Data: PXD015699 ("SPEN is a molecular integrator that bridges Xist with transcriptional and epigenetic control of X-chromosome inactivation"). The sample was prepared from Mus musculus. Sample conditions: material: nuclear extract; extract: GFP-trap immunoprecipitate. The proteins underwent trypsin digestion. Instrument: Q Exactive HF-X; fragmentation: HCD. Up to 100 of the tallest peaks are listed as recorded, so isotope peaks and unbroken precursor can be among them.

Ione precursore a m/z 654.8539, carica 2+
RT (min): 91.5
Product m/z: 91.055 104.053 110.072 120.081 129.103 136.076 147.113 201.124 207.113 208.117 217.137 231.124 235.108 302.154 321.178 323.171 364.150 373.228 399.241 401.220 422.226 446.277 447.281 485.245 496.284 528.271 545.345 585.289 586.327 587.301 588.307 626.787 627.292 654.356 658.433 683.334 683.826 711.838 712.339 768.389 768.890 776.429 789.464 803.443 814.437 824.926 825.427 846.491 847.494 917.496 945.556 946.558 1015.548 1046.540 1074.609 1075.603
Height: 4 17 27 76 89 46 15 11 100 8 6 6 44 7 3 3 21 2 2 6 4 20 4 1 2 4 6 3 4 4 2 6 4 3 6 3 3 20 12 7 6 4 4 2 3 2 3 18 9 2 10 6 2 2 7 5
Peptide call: SFEVGMLVWLK [confident]
Modifications: none
Formula: C63H97N13O15S
Monoisotopic mass: 1307.6948 Da
Precursor error: -1.2 ppm
Matched intensity: 69%
Backbone bonds with an ion: 8 of 10
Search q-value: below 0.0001
Protein: PWWP domain-containing DNA repair factor 3A (Pwwp3a, Q6DID5)
Protein's organism: Mus musculus
Neutral mass: 1307.693 Da
Residues the ladder does not order: S1-F2, W9-L10
Peak annotations: immonium M 104.05; immonium F 120.08; y1-H2O+ 129.10; y1+ 147.11; a2+ 207.11; a2+ isotope 208.12; b2+ 235.11; internal-GML 302.15; b3+ 364.15; internal-LVW 399.24; internal-VGML 401.22; y3+ 446.28; y3+ isotope 447.28; y4+ 545.35; y5+ 658.43; y6+ 789.46; y7+ 846.49; y7+ isotope 847.49; y8+ 945.56; y8+ isotope 946.56; y9+ 1074.61; y9+ isotope 1075.60